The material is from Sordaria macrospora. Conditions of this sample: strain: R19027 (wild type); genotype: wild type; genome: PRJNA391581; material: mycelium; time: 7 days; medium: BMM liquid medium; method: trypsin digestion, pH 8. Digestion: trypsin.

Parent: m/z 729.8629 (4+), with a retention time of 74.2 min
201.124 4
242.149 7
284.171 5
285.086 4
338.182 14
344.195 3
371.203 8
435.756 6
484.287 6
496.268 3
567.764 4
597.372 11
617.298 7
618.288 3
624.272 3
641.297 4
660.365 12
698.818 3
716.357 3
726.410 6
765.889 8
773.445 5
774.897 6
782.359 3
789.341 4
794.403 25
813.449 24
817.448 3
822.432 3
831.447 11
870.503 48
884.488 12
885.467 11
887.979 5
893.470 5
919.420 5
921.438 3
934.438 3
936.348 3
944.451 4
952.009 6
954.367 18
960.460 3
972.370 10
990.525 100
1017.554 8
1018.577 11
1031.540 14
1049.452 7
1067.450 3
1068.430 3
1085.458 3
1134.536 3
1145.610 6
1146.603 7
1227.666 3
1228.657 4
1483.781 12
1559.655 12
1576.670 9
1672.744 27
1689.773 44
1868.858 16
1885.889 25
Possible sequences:
1) QDFHIAGESYAGHYIPVFASEILSHK	90%
Modifications: none
Elemental formula: C135H194N34O39
Precursor error: -0.6 ppm
Share of listed intensity explained: 39%
Bond coverage: 11 of 25
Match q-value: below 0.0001
Protein: Carboxypeptidase (SMACR_01911, A0A8S8ZX07)
Precursor neutral mass: 2915.422 Da
Residues whose order the peaks leave open: Q1-I5, A6-Y14, P16-V17, H25-K26
Fragment matches: 242.149 [internal IAG]; 284.171 [y2+]; 338.182 [internal LSH]; 344.195 [internal PVF]; 371.203 [y3+]; 484.287 [y4+]; 597.372 [y5+]; 624.272 [b5-NH3+]; 641.297 [b5+]; 726.410 [y6+]; 813.449 [y7+]; 884.488 [y8+]; 934.438 [b17-H2O++]; 1031.540 [y9+]; 1227.666 [y11+]; 1559.655 [b14-NH3+]; 1576.670 [b14+]; 1672.744 [b15-NH3+]; 1689.773 [b15+]; 1868.858 [b17-NH3+]; 1885.889 [b17+]
Likely interfering peptide: M[Oxidation]YWGTSETLLPVYQEVQK [z=3] - 794.403 [y6+]; 893.470 [y7+]; 972.370 [b8+]; 990.525 [y8+]; 1085.458 [b9+]